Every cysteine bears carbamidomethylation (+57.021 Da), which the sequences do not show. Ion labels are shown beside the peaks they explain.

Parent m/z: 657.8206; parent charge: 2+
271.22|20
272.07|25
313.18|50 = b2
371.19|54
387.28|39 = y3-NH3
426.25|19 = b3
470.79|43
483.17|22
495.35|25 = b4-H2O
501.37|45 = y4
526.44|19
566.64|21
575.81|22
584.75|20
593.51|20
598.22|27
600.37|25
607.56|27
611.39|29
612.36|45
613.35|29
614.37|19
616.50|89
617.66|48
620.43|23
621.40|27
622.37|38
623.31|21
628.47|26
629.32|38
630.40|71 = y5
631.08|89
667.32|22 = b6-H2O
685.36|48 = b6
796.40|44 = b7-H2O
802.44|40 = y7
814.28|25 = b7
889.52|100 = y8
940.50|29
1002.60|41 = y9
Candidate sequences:
1. [Formyl]-HFISGDEPKEK (very likely)
Mods: formylation on the N-terminus
Molecular formula: C58H87N15O20
Theoretical neutral mass: 1313.6252 Da
Error: +1.1 ppm
Explained intensity: 39%
Bonds covered: 5 of 10
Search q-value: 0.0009
Measured neutral mass: 1313.627 Da
Residues whose order the peaks leave open: H1-F2, G5-D6, P8-K11

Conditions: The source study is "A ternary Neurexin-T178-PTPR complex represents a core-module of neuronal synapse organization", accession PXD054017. Organisms in this study: Mus musculus and Rattus norvegicus. Sample conditions: material: brain membrane fraction; treatment: affinity purification with anti-NRX1-3; method: Orbitrap Elite, CID top10. Proteins were subjected to digestion with trypsin. Method used for fragmentation: CID. The fragment scans are low resolution (about ±0.5 m/z).